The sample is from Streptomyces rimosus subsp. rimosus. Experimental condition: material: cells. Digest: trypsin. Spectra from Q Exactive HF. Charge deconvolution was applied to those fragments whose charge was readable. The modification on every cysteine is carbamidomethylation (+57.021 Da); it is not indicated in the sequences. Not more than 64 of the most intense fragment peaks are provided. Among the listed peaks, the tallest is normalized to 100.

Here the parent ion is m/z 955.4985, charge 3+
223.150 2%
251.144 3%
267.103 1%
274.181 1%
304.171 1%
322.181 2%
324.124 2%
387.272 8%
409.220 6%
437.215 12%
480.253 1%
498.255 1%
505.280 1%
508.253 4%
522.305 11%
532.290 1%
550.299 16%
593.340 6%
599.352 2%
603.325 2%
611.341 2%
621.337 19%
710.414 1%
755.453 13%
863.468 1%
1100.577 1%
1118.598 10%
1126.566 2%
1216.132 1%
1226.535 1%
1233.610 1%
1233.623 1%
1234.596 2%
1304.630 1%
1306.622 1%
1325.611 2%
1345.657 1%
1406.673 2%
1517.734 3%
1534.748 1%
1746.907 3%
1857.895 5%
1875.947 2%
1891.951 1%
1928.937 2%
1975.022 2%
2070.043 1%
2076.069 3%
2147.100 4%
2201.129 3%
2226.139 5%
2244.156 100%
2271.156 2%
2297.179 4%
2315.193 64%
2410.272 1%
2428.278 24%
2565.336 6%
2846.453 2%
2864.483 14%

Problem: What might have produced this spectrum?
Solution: LGEHLAPATVELVTAEDFTDRPDLVR
Posterior probability: 99%

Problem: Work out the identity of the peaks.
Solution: 387.272 y3 | 599.352 y5 | 755.453 y6 | 1233.623 y10 | 1534.748 y13 | 1875.947 y16 | 1975.022 y17 | 2076.069 y18 | 2147.100 y19 | 2244.156 y20 | 2315.193 y21 | 2428.278 y22 | 2565.336 y23 | 437.215 b4 | 550.299 b5 | 621.337 b6 | 1746.907 b17 | 1517.734 y13-NH3 | 2226.139 y20-H2O | 2297.179 y21-H2O | 2410.272 y22-H2O | 532.290 b5-H2O | 603.325 b6-H2O | 1100.577 b11-H2O | 409.220 a4 | 522.305 a5 | 593.340 a6 | 2864.483 parent | 498.255 PATVE internal | 611.341 PATVEL internal

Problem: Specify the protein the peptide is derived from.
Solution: Proline--tRNA ligase (proS1, A0ABY3YXE9), residues 308 to 333.

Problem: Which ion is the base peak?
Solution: The peak at m/z 2244.156 belongs to y20, i.e. the last 20 residues (PATVELVTAEDFTDRPDLVR), charge 1+.

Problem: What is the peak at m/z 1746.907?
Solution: That's b17 at m/z 1746.907, in other words the first 17 residues (LGEHLAPATVELVTAED), charge 1+.